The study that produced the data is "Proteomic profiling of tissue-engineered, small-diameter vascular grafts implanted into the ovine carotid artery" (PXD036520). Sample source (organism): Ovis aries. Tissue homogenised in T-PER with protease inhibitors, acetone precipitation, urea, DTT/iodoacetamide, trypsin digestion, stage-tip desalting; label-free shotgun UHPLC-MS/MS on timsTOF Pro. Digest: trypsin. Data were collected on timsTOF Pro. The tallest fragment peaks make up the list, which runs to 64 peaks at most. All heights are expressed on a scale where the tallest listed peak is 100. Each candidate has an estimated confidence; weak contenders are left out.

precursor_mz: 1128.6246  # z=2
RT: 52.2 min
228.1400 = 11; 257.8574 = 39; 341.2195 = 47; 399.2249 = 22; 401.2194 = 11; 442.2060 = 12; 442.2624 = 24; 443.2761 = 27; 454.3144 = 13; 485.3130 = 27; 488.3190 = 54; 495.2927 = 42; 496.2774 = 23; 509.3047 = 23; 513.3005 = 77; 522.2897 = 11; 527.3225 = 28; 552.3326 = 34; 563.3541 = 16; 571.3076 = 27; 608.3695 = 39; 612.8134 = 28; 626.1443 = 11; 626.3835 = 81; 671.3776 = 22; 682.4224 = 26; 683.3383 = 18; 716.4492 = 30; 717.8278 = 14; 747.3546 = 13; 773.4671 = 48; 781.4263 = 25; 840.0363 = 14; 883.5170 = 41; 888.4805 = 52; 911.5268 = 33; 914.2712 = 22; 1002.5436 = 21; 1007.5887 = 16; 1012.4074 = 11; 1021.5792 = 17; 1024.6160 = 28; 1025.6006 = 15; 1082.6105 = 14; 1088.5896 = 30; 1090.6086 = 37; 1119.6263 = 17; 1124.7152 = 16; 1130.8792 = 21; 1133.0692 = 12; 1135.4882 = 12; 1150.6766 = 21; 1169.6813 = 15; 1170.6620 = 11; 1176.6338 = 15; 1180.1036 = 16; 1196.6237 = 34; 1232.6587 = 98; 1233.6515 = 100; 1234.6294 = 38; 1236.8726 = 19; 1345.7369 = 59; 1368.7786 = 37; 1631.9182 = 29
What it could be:
1) VQITAIGDILGSSIN[Deamidated]GLDSLIR (0.90)
Mods: deamidation on N15; Precursor error: -1.2 ppm; Cleavages seen: 9 of 21; Order not fixed by the main ion series: V1-I3, G7-I9, G11-S12, S13-I14, N15-D18, S19-R22
Peaks accounted for:
341.2195: b3+
399.2249: IGDI internal
442.2624: b4+
485.3130: a5+
488.3190: y4+
495.2927: b5-H2O+
496.2774: b5-NH3+
513.3005: b5+
608.3695: b6-H2O+
626.3835: b6+
888.4805: y8+
911.5268: b9+
1007.5887: b10-NH3+
1024.6160: b10+
1088.5896: y10+
1119.6263: precursor-H2O++
1232.6587: y12+
1233.6515: y12+ isotope
1345.7369: y13+
1368.7786: b14+